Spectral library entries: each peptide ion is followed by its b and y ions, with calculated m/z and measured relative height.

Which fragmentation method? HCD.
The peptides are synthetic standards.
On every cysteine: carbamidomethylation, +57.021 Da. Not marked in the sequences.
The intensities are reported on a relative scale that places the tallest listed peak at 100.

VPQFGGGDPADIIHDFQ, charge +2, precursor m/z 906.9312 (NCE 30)
147.076 / 28 "y1"
197.128 / 23 "b2"
294.145 / 31 "y2"
325.187 / 32 "b3"
409.172 / 4 "y3"
472.255 / 23 "b4"
529.277 / 6 "b5"
546.231 / 100 "y4"
586.298 / 4 "b6"
643.320 / 3 "b7"
702.849 / 9 "b14²⁺"
744.841 / 3 "y14²⁺"
758.347 / 42 "b8"
760.362 / 33 "b15²⁺"
772.399 / 19 "y6"
808.871 / 3 "y15²⁺"
833.897 / 9 "b16²⁺"
857.397 / 74 "y16²⁺"
887.426 / 10 "y7"
926.437 / 4 "b10"
958.463 / 5 "y8"
1041.464 / 18 "b11"
1055.516 / 80 "y9"
1154.548 / 12 "b12"
1170.543 / 6 "y10"
1227.564 / 8 "y11"
1267.632 / 14 "b13"
1284.585 / 11 "y12"
1341.607 / 30 "y13"
1404.691 / 2 "b14"
1488.675 / 32 "y14"
1519.718 / 2 "b15"
1616.734 / 3 "y15"

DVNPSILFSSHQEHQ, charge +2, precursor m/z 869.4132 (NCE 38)
147.076 / 40 "y1"
215.103 / 100 "b2"
284.135 / 87 "y2"
329.146 / 90 "b3"
413.178 / 32 "y3"
426.198 / 12 "b4"
426.683 / 5 "y7²⁺"
500.218 / 7 "y8²⁺"
513.230 / 8 "b5"
541.237 / 42 "y4"
556.760 / 8 "y9²⁺"
626.314 / 6 "b6"
678.295 / 68 "y5"
705.344 / 7 "y12²⁺"
765.327 / 38 "y6"
852.359 / 70 "y7"
886.467 / 7 "b8"
999.428 / 88 "y8"
1112.512 / 66 "y9"
1225.596 / 14 "y10"
1312.628 / 12 "y11"
1409.681 / 9 "y12"

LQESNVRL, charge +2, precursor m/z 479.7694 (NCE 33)
242.150 / 18 "b2"
288.203 / 6 "y2"
371.193 / 3 "b3"
387.271 / 4 "y3"
414.222 / 21 "b7²⁺"
501.314 / 6 "y4"
588.346 / 30 "y5"
717.389 / 100 "y6"
827.437 / 2 "b7"
845.448 / 16 "y7"